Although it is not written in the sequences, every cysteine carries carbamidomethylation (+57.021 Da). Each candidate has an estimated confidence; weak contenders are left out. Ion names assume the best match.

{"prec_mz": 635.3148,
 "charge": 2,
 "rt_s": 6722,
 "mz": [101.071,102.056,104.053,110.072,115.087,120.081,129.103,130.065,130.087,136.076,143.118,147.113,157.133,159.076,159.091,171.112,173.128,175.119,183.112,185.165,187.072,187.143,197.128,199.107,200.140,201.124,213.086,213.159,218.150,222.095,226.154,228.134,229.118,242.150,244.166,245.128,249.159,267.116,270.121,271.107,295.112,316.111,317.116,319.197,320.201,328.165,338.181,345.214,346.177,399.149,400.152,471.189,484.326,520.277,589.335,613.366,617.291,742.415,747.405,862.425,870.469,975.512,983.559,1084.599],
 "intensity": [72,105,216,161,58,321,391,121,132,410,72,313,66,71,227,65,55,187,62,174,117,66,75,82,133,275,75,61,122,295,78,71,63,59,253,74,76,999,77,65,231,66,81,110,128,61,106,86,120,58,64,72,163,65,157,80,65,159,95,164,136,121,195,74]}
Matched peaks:
y1: 147.113
y2: 244.166
y3: 345.214
y5: 589.335
y7: 747.405
y8: 862.425
y9: 975.512
b2: 295.112
y1-H2O: 129.103
y1-NH3: 130.087
y2-H2O: 226.154
a2: 267.116
TPF-H2O internal: 328.165
TPF internal: 346.177
imm M: 104.053
imm F: 120.081
imm Y: 136.076
Best match: MYLDGTPFTPK
Confidence: high, 99%
Close rivals: none in contention
Modified residues: none
Elemental formula: C59H88N12O17S
Matched intensity: 46%
Bond coverage: 7 of 10
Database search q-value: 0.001
From protein: S5 DRBM domain-containing protein (sel-1, G5EFG0)
Protein's organism: Caenorhabditis elegans
Precursor neutral mass: 1268.615 Da
Order not fixed by the main ion series: M1-Y2, G5-T6, P7-F8

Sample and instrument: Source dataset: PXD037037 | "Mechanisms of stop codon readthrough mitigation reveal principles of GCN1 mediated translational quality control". Species listed for the study: Caenorhabditis elegans and Homo sapiens. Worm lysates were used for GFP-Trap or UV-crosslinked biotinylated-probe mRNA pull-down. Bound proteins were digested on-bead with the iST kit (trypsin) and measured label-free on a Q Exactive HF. Enzyme used for proteolysis: trypsin. Spectra were acquired by HCD fragmentation; the instrument was Q Exactive HF.